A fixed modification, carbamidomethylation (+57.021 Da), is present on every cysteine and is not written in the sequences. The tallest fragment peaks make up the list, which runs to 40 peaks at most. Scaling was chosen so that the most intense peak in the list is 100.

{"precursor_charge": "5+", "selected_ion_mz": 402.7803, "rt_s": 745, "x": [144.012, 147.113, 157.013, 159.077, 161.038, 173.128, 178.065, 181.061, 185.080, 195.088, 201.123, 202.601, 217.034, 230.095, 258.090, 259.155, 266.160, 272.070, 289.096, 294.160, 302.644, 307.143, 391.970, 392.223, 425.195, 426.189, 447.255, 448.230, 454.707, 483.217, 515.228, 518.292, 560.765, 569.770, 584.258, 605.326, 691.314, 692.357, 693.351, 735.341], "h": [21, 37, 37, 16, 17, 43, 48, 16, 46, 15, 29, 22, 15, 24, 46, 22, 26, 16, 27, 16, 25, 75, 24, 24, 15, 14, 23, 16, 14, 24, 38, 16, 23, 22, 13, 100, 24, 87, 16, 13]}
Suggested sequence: CQTGCHKPGVGHGTEPCK
Match probability: 90%
Modifications: only the fixed ones
Formula: C80H128N28O27S3
Monoisotopic mass: 2008.8666 Da
Precursor error: -0.7 ppm
Backbone bonds with an ion: 6 of 17
Peak labels:
m/z 147.113: y(1)
m/z 202.601: y(3)^2
m/z 272.070: b(2)-NH3
m/z 289.096: b(2)
m/z 307.143: y(2)
m/z 426.189: int(CHK)
m/z 448.230: int(PGVGH)
m/z 483.217: int(GCHK)
m/z 515.228: y(4)-H2O
m/z 560.765: y(11)-H2O^2
m/z 569.770: y(11)^2
m/z 691.314: y(6)
Probably co-isolated: LSSAASAAK [z=2] - b(2) 201.123, y(5) 447.255, y(6) 518.292, y(7) 605.326, y(8) 692.357

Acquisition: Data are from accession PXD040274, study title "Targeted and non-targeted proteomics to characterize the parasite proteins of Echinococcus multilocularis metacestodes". Taxonomy: Echinococcus multilocularis. Proteolysis: trypsin. Ion dissociation was performed by HCD.